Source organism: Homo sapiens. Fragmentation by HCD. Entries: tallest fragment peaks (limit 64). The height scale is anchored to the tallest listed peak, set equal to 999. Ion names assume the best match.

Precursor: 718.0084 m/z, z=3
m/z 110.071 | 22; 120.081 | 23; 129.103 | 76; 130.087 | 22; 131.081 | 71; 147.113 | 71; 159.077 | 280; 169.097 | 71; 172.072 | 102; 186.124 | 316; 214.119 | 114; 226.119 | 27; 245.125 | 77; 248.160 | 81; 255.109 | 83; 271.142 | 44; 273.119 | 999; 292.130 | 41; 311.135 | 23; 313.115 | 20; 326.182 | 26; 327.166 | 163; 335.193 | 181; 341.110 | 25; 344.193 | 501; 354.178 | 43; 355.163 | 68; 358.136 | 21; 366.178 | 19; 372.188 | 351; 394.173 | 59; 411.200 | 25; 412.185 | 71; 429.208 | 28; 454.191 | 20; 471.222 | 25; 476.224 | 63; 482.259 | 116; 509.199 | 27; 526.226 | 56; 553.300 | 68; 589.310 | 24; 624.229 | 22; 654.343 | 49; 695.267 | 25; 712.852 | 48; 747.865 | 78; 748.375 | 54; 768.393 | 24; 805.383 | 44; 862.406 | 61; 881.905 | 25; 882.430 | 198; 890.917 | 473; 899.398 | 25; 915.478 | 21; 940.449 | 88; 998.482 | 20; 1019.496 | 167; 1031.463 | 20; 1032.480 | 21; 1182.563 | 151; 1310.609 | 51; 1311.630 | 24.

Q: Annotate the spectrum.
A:
110.07  imm. H
120.08  imm. F
129.10  y1-H2O
130.09  y1-NH3
131.08  a2
147.11  y1
159.08  b2
172.07  GN internal
186.12  NV-CO internal
214.12  NV internal
245.13  a3
248.16  y2
255.11  b3-H2O
271.14  GNV internal
273.12  b3
292.13  QY internal
335.19  y3
344.19  a4
354.18  b4-H2O
355.16  b4-NH3
358.14  GNDA internal
372.19  b4
411.20  b5-H2O
412.19  b5-NH3
429.21  b5
482.26  y4
526.23  b6-NH3
553.30  y5
654.34  y6
747.87  y13^2
768.39  y7
805.38  y14^2
862.41  y15^2
881.91  y16-H2O^2
882.43  y8
890.92  y16^2
940.45  y17^2
1019.50  y9
1182.56  y10
1310.61  y11

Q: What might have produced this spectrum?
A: TGNVGNDALQYHNNTAFSTK
Confidence: 0.99

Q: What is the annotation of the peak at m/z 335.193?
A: The peak at m/z 335.193 is assigned to y3, which represents the last 3 residues (STK), charge 1+.